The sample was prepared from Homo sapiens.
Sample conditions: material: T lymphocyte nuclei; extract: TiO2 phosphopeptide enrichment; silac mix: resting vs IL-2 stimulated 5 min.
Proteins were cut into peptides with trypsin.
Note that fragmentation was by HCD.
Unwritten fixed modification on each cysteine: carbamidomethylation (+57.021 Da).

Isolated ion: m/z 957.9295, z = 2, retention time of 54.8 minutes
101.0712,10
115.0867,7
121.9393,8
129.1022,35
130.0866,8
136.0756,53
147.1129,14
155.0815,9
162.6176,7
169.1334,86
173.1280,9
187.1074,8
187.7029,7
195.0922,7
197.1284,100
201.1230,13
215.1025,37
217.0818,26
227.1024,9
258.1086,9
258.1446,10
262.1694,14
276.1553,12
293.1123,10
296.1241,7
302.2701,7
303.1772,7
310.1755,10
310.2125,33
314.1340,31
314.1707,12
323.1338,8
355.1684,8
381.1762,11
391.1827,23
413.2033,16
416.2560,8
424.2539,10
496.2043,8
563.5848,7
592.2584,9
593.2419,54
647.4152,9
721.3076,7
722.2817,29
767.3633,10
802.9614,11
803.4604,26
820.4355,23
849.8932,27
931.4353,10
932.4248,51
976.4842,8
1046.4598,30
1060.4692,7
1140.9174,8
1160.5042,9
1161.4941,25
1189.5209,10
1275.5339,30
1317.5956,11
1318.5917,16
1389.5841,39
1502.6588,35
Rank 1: SEPVINNDNPLESN(deam)DEK (near certain, 99%)
Formula: C78H123N21O35 | Theoretical neutral mass: 1913.8490 Da | Error: -2.4 ppm | Bonds covered: 13 of 16 | Protein: Nuclear autoantigen Sp-100 (SP100, P23497) | Residues: 350-366 | Order taken from the database: S1-E2, P10-L11, S13-N14
Fragment assignments:
101.0712,10 unknown
115.0867,7 unknown
121.9393,8 unknown
129.1022,35 y1-H2O
130.0866,8 y1-NH3
136.0756,53 unknown
147.1129,14 y1
155.0815,9 unknown
162.6176,7 unknown
169.1334,86 unknown
173.1280,9 unknown
187.1074,8 unknown
187.7029,7 unknown
195.0922,7 unknown
197.1284,100 unknown
201.1230,13 unknown
215.1025,37 unknown
217.0818,26 b2
227.1024,9 unknown
258.1086,9 unknown
258.1446,10 y2-H2O
262.1694,14 unknown
276.1553,12 y2
293.1123,10 unknown
296.1241,7 b3-H2O
302.2701,7 unknown
303.1772,7 unknown
310.1755,10 unknown
310.2125,33 int(PVI)
314.1340,31 b3
314.1707,12 unknown
323.1338,8 unknown
355.1684,8 unknown
381.1762,11 unknown
391.1827,23 y3
413.2033,16 b4
416.2560,8 unknown
424.2539,10 int(PVIN)
496.2043,8 unknown
563.5848,7 unknown
592.2584,9 unknown
593.2419,54 y5
647.4152,9 unknown
721.3076,7 unknown
722.2817,29 y6
767.3633,10 unknown
802.9614,11 unknown
803.4604,26 unknown
820.4355,23 unknown
849.8932,27 y15^2+
931.4353,10 unknown
932.4248,51 y8
976.4842,8 unknown
1046.4598,30 y9
1060.4692,7 unknown
1140.9174,8 unknown
1160.5042,9 unknown
1161.4941,25 y10
1189.5209,10 unknown
1275.5339,30 y11
1317.5956,11 unknown
1318.5917,16 unknown
1389.5841,39 y12
1502.6588,35 y13